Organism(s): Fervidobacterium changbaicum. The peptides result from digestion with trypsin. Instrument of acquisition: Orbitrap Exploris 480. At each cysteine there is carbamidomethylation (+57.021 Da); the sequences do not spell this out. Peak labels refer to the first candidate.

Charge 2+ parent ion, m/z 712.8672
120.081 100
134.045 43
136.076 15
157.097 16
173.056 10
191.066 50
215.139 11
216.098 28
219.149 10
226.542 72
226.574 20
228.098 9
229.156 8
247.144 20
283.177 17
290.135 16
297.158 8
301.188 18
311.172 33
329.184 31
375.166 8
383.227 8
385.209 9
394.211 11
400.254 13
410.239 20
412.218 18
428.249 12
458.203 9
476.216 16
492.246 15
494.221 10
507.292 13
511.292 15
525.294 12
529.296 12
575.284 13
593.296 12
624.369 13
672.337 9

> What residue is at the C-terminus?
Aspartate, symbol D.

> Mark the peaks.
  134.045 y1 +D
  191.066 y2 +G
  290.135 y3 +V
  216.098 b3 +GGT
  329.184 b4 +L
  428.249 b5 +V
  529.296 b6 +T
  173.056 y2-H2O
  311.172 b4-H2O
  410.239 b5-H2O
  511.292 b6-H2O
  624.369 b7-H2O
  301.188 a4
  400.254 a5
  157.097 internal VG
  215.139 internal TL
  219.149 internal FV-CO
  247.144 internal FV
  120.081 immonium F

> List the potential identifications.
GGTLVTITSGTFVGD
Confidence: 99%

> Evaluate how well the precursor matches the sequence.
With a calculated m/z of 712.8670, the error comes to +0.3 ppm.

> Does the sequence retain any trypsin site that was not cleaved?
No missed sites.

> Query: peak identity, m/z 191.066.
The signal at m/z 191.066 is annotated y2: the last 2 residues (GD), charge 1+.

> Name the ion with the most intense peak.
m/z 120.081 is identified as immonium F, representing the immonium ion of phenylalanine.